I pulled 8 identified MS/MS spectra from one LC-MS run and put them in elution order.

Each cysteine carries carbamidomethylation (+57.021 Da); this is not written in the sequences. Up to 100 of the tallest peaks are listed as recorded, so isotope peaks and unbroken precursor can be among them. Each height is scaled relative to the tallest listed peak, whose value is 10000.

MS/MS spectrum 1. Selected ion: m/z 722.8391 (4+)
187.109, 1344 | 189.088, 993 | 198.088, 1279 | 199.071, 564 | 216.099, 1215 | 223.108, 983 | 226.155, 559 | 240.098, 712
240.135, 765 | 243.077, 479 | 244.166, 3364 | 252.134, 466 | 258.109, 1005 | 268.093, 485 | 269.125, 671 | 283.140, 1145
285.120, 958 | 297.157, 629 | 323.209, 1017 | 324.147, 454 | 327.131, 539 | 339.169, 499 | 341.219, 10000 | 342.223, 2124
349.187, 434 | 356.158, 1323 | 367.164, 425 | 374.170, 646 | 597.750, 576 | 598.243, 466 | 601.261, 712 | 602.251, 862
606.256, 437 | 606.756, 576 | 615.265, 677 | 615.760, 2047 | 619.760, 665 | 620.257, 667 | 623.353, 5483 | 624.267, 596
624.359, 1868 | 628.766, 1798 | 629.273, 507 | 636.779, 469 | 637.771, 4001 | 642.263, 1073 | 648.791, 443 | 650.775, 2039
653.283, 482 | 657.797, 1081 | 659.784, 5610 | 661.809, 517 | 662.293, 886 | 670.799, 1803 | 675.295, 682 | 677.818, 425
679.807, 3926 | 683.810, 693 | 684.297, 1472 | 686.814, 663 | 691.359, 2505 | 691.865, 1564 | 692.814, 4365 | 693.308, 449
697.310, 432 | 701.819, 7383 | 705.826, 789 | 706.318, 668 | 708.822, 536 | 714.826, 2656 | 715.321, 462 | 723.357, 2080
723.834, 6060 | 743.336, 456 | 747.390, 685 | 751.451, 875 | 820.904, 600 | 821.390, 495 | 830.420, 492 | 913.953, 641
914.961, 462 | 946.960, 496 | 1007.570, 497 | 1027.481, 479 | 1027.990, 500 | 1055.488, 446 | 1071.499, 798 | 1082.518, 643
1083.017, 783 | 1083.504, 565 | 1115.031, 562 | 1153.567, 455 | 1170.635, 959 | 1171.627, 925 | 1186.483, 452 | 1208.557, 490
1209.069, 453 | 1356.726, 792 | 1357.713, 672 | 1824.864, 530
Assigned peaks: [(244.166, "y2"), (341.219, "y3"), (623.353, "y6"), (751.451, "y7"), (1007.570, "y9"), (1170.635, "y10"), (1356.726, "y11"), (747.390, "y12^2"), (820.904, "y13^2"), (1027.481, "y16^2"), (743.336, "y18^3"), (1208.557, "y20^2"), (374.170, "b4"), (226.155, "y2-H2O"), (323.209, "y3-H2O"), (269.125, "b3-H2O"), (356.158, "b4-H2O"), (283.140, "internal PGQ"), (615.265, "internal HWYQ"), (342.223, "y3+i"), (624.359, "y6+i"), (1027.990, "y16^2+i"), (1209.069, "y20^2+i")]
Ranked matches:
  ASQSVSTSSYSYM[Oxidation]HWYQQKPGQPPK, confident, 99%
Share of listed intensity explained: 28% | Residues the ladder does not order: A1-S4, S6-T7, Y10-Y12, P20-Q22, P24-K25

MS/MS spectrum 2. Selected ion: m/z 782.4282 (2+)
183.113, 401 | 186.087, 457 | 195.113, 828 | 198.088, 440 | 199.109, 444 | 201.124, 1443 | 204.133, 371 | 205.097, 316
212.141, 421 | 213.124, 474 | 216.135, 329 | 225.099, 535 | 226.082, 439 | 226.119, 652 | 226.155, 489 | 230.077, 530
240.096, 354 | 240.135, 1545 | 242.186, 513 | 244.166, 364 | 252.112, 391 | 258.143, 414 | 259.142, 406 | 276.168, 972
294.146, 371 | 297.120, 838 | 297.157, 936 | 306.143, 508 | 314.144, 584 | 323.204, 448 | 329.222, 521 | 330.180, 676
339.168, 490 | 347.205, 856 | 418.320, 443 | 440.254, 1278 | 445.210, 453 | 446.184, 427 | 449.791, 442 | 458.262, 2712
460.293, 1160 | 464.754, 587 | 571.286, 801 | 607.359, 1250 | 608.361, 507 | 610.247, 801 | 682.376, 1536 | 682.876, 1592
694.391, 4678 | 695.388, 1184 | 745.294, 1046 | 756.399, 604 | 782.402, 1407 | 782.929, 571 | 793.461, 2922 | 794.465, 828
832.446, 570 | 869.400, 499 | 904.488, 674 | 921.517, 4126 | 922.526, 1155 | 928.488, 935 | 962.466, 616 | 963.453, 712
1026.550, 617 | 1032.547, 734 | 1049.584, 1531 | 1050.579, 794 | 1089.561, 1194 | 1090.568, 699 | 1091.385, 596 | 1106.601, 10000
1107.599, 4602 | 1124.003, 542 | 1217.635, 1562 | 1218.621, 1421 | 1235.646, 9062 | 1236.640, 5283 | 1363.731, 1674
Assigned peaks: [(276.168, "y2"), (347.205, "y3"), (460.293, "y4"), (607.359, "y5"), (694.391, "y6"), (793.461, "y7"), (921.517, "y8"), (1049.584, "y9"), (1106.601, "y10"), (1235.646, "y11"), (1363.731, "y12"), (682.376, "y12^2"), (201.124, "b2"), (329.222, "b3"), (458.262, "b4"), (259.142, "y2-NH3"), (330.180, "y3-NH3"), (904.488, "y8-NH3"), (1032.547, "y9-NH3"), (1089.561, "y10-NH3"), (1218.621, "y11-NH3"), (183.113, "b2-H2O"), (440.254, "b4-H2O"), (186.087, "internal GQ"), (240.135, "internal KE-H2O"), (242.186, "internal LK"), (258.143, "internal KE"), (314.144, "internal GQQ"), (608.361, "y5+i"), (682.876, "y12^2+i"), (695.388, "y6+i"), (794.465, "y7+i"), (922.526, "y8+i"), (1050.579, "y9+i"), (1090.568, "y10-NH3+i"), (1107.599, "y10+i"), (1236.640, "y11+i")]
Ranked matches:
  SLKEGQQVSFIATR, confident, 99%
Share of listed intensity explained: 74% | Residues the ladder does not order: S1-L2, T13-R14

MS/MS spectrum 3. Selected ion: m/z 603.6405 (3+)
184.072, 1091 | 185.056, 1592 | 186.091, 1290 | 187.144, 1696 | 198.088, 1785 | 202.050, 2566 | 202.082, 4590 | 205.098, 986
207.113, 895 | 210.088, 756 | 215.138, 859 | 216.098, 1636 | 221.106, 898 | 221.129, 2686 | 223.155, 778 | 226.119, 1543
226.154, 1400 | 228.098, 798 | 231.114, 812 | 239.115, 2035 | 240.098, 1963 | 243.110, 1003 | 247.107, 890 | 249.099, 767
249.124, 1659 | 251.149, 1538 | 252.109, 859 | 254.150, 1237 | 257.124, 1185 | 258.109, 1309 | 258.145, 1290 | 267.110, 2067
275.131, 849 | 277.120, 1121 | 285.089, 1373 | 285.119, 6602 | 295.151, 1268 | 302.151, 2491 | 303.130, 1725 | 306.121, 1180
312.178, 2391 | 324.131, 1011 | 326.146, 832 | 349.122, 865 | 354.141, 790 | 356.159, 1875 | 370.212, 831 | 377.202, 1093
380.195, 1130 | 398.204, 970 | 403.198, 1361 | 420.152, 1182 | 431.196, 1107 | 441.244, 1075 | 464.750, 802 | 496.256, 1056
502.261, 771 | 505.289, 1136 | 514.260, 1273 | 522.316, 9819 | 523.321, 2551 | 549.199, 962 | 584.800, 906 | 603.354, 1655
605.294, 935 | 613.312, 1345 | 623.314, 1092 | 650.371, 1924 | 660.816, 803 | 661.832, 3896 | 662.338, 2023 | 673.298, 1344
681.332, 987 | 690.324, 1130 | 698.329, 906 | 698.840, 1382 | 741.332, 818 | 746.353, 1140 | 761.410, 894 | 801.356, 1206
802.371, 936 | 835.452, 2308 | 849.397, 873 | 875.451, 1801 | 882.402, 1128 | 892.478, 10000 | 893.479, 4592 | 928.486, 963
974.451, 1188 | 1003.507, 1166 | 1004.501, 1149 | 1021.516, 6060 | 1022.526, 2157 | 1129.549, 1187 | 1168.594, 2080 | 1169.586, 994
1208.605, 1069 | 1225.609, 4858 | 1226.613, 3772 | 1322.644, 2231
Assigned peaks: [(312.178, "y2"), (522.316, "y4"), (650.371, "y5"), (835.452, "y7"), (892.478, "y8"), (1021.516, "y9"), (1168.594, "y10"), (584.800, "y10^2"), (1225.609, "y11"), (613.312, "y11^2"), (1322.644, "y12"), (661.832, "y12^2"), (202.082, "b3"), (303.130, "b4"), (974.451, "b11"), (295.151, "y2-NH3"), (505.289, "y4-NH3"), (761.410, "y6-NH3"), (875.451, "y8-NH3"), (1003.507, "y9-H2O"), (502.261, "y9-H2O^2"), (1208.605, "y11-NH3"), (184.072, "b3-H2O"), (285.119, "b4-H2O"), (398.204, "b5-H2O"), (623.314, "b8-H2O"), (187.144, "internal TI-CO"), (198.088, "internal GGT-H2O"), (205.098, "internal GF"), (215.138, "internal TI"), (216.098, "internal GGT"), (223.155, "internal LH-CO"), (226.119, "internal QP"), (243.110, "internal GGQ"), (249.124, "internal FE-CO"), (251.149, "internal LH"), (257.124, "internal QQ"), (277.120, "internal FE"), (302.151, "internal PGF"), (431.196, "internal PGFE"), (523.321, "y4+i"), (662.338, "y12^2+i"), (893.479, "y8+i"), (1022.526, "y9+i"), (1226.613, "y11+i")]
Ranked matches:
  SGGTIAPGFEGGQQPLHR, confident, 99%
Share of listed intensity explained: 62% | Residues the ladder does not order: S1-G3, I5-A6, G12-Q13, P15-L16, H17-R18

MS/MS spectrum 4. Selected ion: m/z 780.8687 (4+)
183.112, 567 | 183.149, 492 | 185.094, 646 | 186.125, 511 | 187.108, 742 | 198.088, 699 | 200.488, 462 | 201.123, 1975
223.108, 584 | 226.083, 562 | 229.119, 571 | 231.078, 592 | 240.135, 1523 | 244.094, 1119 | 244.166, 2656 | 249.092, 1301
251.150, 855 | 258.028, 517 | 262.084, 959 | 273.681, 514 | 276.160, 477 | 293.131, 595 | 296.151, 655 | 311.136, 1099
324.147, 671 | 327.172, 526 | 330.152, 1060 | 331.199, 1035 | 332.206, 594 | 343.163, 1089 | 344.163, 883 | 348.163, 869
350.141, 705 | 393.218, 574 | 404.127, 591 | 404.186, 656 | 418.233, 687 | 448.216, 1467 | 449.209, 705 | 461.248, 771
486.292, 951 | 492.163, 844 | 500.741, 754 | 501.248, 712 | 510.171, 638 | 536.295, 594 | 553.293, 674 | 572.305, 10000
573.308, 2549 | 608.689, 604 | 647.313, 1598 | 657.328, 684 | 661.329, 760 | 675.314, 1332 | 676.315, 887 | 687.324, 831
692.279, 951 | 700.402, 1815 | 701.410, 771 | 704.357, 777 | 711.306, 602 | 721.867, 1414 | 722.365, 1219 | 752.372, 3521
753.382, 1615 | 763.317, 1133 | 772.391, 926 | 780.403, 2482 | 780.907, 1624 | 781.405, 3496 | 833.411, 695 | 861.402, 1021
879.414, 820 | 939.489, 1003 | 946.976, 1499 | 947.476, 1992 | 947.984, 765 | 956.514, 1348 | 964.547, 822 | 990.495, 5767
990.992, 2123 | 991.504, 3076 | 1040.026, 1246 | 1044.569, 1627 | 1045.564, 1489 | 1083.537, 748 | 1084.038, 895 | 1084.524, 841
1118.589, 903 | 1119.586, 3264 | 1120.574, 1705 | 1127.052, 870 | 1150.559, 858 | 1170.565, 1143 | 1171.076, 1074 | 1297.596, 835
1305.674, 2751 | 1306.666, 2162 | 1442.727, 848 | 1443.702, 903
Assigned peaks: [(244.166, "y2"), (331.199, "y3"), (418.233, "y4"), (572.305, "y6"), (700.402, "y7"), (956.514, "y9"), (1119.586, "y10"), (1305.674, "y11"), (1442.727, "y12"), (721.867, "y12^2"), (946.976, "y16^2"), (990.495, "y17^2"), (1040.026, "y18^2"), (1083.537, "y19^2"), (1127.052, "y20^2"), (1170.565, "y21^2"), (201.123, "b2"), (348.163, "b3"), (449.209, "b4"), (939.489, "y9-NH3"), (183.112, "b2-H2O"), (330.152, "b3-H2O"), (692.279, "b6-H2O"), (763.317, "b7-H2O"), (185.094, "internal SP"), (187.108, "internal SV"), (249.092, "internal TM[Oxidation]"), (251.150, "internal LH"), (296.151, "internal HW-CO"), (324.147, "internal HW"), (350.141, "internal TM[Oxidation]T"), (501.248, "internal SYLH"), (510.171, "internal TM[Oxidation]TC"), (573.308, "y6+i"), (701.410, "y7+i"), (722.365, "y12^2+i"), (947.476, "y16^2+i"), (947.984, "y16^2+2i"), (990.992, "y17^2+i"), (1084.038, "y19^2+i"), (1171.076, "y21^2+i"), (1306.666, "y11+i")]
Ranked matches:
  VTM[Oxidation]TCTASSSVSSSYLHWYQQKPGSSPK, confident, 99%
Share of listed intensity explained: 52% | Residues the ladder does not order: V1-T2, C5-A7, S13-L16, P23-G24, P27-K28

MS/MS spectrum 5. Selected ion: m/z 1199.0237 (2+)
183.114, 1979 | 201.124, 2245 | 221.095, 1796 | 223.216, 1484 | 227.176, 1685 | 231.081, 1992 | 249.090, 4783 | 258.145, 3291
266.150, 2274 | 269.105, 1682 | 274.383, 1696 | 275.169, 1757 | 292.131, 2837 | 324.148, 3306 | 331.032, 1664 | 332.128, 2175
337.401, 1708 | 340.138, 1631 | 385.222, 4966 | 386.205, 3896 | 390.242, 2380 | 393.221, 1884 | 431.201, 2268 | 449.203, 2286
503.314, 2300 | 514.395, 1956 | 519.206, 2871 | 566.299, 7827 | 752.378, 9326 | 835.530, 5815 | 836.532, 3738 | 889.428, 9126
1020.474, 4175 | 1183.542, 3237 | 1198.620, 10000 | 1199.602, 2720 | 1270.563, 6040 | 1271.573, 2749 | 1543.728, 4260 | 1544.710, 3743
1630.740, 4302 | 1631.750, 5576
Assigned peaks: [(275.169, "y2"), (566.299, "y4"), (752.378, "y5"), (889.428, "y6"), (1020.474, "y7"), (1183.542, "y8"), (1270.563, "y9"), (1543.728, "y12"), (1630.740, "y13"), (201.124, "b2"), (449.203, "b4"), (258.145, "y2-NH3"), (385.222, "y3-H2O"), (386.205, "y3-NH3"), (183.114, "b2-H2O"), (431.201, "b4-H2O"), (221.095, "internal TM[Oxidation]-CO"), (231.081, "internal TM[Oxidation]-H2O"), (249.090, "internal TM[Oxidation]"), (269.105, "internal MH"), (292.131, "internal YQ"), (324.148, "internal HW"), (519.206, "internal SYMH"), (1271.573, "y9+i"), (1631.750, "y13+i")]
Ranked matches:
  VTM[Oxidation]TCSASSSVSYMHWYQQK, confident, 99%
Share of listed intensity explained: 67% | Residues the ladder does not order: V1-T2, M3-T4, C5-A7, S9-V11, Y17-Q18, Q19-K20

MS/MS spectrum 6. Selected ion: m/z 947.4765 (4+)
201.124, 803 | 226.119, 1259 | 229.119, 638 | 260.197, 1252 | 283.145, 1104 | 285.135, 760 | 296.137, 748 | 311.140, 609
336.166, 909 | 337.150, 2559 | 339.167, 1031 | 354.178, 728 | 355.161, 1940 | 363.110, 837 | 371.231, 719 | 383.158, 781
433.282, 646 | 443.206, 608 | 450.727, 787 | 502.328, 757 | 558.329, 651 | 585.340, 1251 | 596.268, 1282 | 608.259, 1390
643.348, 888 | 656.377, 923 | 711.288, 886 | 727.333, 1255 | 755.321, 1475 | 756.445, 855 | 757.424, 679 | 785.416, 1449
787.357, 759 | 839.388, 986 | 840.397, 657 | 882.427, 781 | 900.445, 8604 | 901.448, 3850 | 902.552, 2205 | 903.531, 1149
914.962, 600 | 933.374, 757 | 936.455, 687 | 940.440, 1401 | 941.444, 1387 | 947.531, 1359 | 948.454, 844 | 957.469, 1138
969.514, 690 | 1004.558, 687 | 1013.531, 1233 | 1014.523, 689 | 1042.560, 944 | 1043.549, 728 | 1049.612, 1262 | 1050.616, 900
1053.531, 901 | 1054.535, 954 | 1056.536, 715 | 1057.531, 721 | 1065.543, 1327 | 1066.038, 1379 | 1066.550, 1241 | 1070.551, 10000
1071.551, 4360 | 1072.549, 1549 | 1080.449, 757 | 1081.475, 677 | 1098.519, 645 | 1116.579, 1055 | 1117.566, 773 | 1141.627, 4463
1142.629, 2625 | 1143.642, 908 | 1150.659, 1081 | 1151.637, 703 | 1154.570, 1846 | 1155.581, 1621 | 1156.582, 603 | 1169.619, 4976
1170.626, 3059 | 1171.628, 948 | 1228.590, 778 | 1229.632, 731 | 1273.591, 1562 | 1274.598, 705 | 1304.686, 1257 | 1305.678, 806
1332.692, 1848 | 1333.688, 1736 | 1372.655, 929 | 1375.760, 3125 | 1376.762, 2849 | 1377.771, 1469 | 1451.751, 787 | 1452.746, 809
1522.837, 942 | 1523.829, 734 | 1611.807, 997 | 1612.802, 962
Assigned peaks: [(260.197, "y2"), (502.328, "y4"), (1049.612, "y10"), (1150.659, "y11"), (1375.760, "y13"), (1522.837, "y14"), (201.124, "b2"), (585.340, "b5"), (656.377, "b6"), (785.416, "b7"), (900.445, "b8"), (450.727, "b8^2"), (1013.531, "b9"), (1070.551, "b10"), (1169.619, "b11"), (1332.692, "b12"), (371.231, "y3-H2O"), (1057.531, "y19-H2O^2"), (882.427, "b8-H2O"), (1053.531, "b10-NH3"), (757.424, "a7"), (1042.560, "a10"), (1141.627, "a11"), (1304.686, "a12"), (226.119, "internal PQ"), (229.119, "internal VE"), (285.135, "internal HF"), (296.137, "internal GTH"), (443.206, "internal GTHF"), (901.448, "b8+i"), (1050.616, "y10+i"), (1054.535, "b10-NH3+i"), (1071.551, "b10+i"), (1072.549, "b10+2i"), (1142.629, "a11+i"), (1170.626, "b11+i"), (1171.628, "b11+2i"), (1333.688, "b12+i"), (1376.762, "y13+i"), (1377.771, "y13+2i"), (1523.829, "y14+i")]
Ranked matches:
  ISRVEAEDLGVYYCWQGTHFPQTFGGGTKLEIK, confident, 99%
Share of listed intensity explained: 57% | Residues the ladder does not order: I1-S2, R3-E5, Y13-H19, P21-Q22, F24-K29, L30-E31, I32-K33

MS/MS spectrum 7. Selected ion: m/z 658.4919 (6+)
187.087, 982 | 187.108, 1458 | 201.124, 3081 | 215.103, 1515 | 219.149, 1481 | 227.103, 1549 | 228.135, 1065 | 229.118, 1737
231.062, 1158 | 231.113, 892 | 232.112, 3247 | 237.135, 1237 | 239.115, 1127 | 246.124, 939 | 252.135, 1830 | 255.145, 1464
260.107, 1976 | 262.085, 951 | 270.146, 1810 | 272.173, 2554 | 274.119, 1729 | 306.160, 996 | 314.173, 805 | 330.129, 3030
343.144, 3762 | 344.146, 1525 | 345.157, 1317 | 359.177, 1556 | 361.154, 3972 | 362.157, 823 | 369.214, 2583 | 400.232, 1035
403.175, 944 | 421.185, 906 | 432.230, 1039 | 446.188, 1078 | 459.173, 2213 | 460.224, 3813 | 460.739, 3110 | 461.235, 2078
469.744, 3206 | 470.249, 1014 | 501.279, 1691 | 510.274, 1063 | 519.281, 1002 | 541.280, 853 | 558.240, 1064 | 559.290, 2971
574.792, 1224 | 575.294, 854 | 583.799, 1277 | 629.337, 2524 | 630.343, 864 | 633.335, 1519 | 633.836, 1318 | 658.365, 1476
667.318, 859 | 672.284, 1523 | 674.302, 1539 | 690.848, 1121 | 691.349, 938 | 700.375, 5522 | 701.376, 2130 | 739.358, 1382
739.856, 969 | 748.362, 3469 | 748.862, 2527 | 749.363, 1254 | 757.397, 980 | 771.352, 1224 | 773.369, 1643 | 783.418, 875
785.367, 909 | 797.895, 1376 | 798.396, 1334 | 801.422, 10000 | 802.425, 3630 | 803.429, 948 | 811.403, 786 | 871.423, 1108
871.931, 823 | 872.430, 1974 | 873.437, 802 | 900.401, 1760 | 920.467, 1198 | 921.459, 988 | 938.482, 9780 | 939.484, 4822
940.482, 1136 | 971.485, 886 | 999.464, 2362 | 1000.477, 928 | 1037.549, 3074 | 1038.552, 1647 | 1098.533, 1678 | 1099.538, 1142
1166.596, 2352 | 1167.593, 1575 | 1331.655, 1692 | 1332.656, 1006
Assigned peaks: [(272.173, "y2"), (400.232, "y3"), (501.279, "y4"), (629.337, "y5"), (700.375, "y6"), (801.422, "y7"), (938.482, "y8"), (469.744, "y8^2"), (1037.549, "y9"), (519.281, "y9^2"), (1166.596, "y10"), (583.799, "y10^2"), (633.335, "y11^2"), (690.848, "y12^2"), (748.362, "y13^2"), (797.895, "y14^2"), (871.423, "y15^2"), (872.430, "y22^3"), (201.124, "b2"), (361.154, "b3"), (460.224, "b4"), (559.290, "b5"), (1331.655, "b12"), (255.145, "y2-NH3"), (783.418, "y7-H2O"), (920.467, "y8-H2O"), (921.459, "y8-NH3"), (460.739, "y8-H2O^2"), (461.235, "y8-NH3^2"), (510.274, "y9-H2O^2"), (574.792, "y10-H2O^2"), (739.358, "y13-H2O^2"), (999.464, "y17-NH3^2"), (343.144, "b3-H2O"), (541.280, "b5-H2O"), (432.230, "a4"), (187.108, "internal VD-CO"), (215.103, "internal VD"), (227.103, "internal PE"), (228.135, "internal VQ"), (229.118, "internal DI"), (231.062, "internal DD"), (232.112, "internal CV-CO"), (237.135, "internal VH"), (239.115, "internal HT"), (246.124, "internal SW-CO"), (260.107, "internal CV"), (262.085, "internal TC"), (274.119, "internal SW"), (314.173, "internal VVD"), (330.129, "internal VDD"), (344.146, "internal DVE"), (359.177, "internal CVV"), (403.175, "internal FSW-H2O"), (421.185, "internal FSW"), (446.188, "internal SKDD"), (459.173, "internal DDVE"), (362.157, "b3+i"), (470.249, "y8^2+i"), (575.294, "y10-H2O^2+i"), (630.343, "y5+i"), (633.836, "y11^2+i"), (691.349, "y12^2+i"), (701.376, "y6+i"), (739.856, "y13-H2O^2+i"), (748.862, "y13^2+i"), (749.363, "y13^2+2i"), (798.396, "y14^2+i"), (802.425, "y7+i"), (803.429, "y7+2i"), (871.931, "y15^2+i"), (939.484, "y8+i"), (940.482, "y8+2i"), (1038.552, "y9+i"), (1167.593, "y10+i"), (1332.656, "b12+i")]
Ranked matches:
  VTCVVVDISKDDPEVQFSWFVDDVEVHTAQTQPR, confident, 99%
Share of listed intensity explained: 83% | Residues the ladder does not order: V1-T2, V6-D12, P13-W19, P33-R34

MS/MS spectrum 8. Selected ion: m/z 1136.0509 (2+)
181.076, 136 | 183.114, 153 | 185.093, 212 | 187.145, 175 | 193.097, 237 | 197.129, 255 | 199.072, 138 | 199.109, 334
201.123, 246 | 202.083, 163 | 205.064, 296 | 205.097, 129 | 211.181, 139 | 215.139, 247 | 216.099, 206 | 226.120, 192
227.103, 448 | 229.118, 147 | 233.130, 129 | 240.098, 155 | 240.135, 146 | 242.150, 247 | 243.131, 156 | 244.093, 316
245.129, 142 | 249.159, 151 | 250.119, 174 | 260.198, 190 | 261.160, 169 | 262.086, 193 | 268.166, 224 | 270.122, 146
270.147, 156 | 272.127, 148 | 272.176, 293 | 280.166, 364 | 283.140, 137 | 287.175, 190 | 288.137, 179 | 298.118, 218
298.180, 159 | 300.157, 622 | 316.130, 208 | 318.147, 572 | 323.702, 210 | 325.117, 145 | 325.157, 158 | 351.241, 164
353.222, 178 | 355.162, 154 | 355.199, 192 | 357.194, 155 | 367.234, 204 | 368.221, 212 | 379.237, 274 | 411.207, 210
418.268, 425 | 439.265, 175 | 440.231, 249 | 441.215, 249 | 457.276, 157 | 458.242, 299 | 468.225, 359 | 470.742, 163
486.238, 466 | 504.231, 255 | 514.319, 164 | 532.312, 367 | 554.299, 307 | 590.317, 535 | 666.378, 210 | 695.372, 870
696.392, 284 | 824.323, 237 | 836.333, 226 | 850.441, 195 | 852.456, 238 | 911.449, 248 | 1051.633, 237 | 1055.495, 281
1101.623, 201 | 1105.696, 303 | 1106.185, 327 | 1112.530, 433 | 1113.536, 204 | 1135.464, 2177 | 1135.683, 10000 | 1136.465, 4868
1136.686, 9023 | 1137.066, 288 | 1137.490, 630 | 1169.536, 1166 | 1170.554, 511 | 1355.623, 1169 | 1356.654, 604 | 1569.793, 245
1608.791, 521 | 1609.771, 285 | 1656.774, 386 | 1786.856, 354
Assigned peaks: [(260.198, "y2"), (418.268, "y4"), (532.312, "y5"), (695.372, "y6"), (911.449, "y8"), (1055.495, "y10"), (1112.530, "y11"), (1169.536, "y12"), (1355.623, "y13"), (300.157, "b3"), (486.238, "b4"), (468.225, "b4-H2O"), (458.242, "a4"), (202.083, "internal GGS"), (318.147, "internal LGM[Oxidation]"), (357.194, "internal WLG"), (504.231, "internal WLGM[Oxidation]"), (1113.536, "y11+i")]
Ranked matches:
  GLEWLGM[Oxidation]IWGGGSTDYNSALK, probable, 90%
Share of listed intensity explained: 16% | Residues the ladder does not order: G1-E3, L5-I8, G12-S13, T14-D15, S18-A19, L20-K21

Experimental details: Proteins were subjected to digestion with trypsin. Peptides were fragmented with HCD and the spectra were recorded on Q Exactive.